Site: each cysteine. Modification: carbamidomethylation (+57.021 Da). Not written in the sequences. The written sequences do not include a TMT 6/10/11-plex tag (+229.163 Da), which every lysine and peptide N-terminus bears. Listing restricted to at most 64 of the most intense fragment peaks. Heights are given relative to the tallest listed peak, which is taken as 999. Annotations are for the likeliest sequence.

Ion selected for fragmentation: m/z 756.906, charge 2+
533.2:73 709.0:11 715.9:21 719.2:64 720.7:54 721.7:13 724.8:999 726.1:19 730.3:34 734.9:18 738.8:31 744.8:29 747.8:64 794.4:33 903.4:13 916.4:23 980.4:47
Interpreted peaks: 533.2 b3, 719.2 b5, 747.8 parent-18^2, 794.4 y5, 903.4 b7, 980.4 y7
Call: STDADLAM(ox)SK
Conf.: 0.90
Modified residues: oxidation on M8
Intensity explained: 19%
Bonds covered: 3 of 9
Protein: Bridging integrator 3 (BIN3, Q9NQY0)
Taxon: Homo sapiens
Observed mass: 1511.797 Da
Residues the ladder does not order: S1-D3, A4-D5, L6-A7, M8-K10

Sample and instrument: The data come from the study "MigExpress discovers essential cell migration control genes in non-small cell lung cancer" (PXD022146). The origin of the sample is Homo sapiens. Sample details: material: cultured cells (cell lysate); medium: RPMI with 10% FBS. Proteolytic enzyme: trypsin. The instrument in this experiment was Orbitrap Fusion Lumos; ions were fragmented by CID. Expect fragment mass errors of up to 0.5 m/z.